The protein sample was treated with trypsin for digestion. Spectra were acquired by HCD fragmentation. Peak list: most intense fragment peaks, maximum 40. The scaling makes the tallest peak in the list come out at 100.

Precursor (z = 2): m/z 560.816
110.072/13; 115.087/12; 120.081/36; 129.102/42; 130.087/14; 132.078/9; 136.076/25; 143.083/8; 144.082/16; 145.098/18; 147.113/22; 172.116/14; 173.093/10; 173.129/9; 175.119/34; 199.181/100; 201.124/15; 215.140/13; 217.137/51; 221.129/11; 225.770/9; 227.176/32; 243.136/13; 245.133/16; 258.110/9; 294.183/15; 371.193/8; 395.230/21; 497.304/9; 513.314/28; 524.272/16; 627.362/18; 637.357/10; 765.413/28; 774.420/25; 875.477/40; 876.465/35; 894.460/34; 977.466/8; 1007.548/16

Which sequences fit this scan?
LLEGALETFK, probability 99%

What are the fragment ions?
[(120.081, "F immonium"), (129.102, "y1-H2O"), (130.087, "y1-NH3"), (147.113, "y1"), (199.181, "a2"), (227.176, "b2"), (258.110, "int EGA"), (294.183, "y2"), (371.193, "int LEGA"), (395.230, "y3"), (524.272, "y4"), (637.357, "y5"), (765.413, "y7"), (894.460, "y8"), (1007.548, "y9")]

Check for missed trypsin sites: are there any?
It has none.

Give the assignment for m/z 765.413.
Identity of m/z 765.413: y7 - the last 7 residues (GALETFK), charge 1+.

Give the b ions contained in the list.
b2.

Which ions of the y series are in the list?
y1, y2, y3, y4, y5, y7, y8 and y9.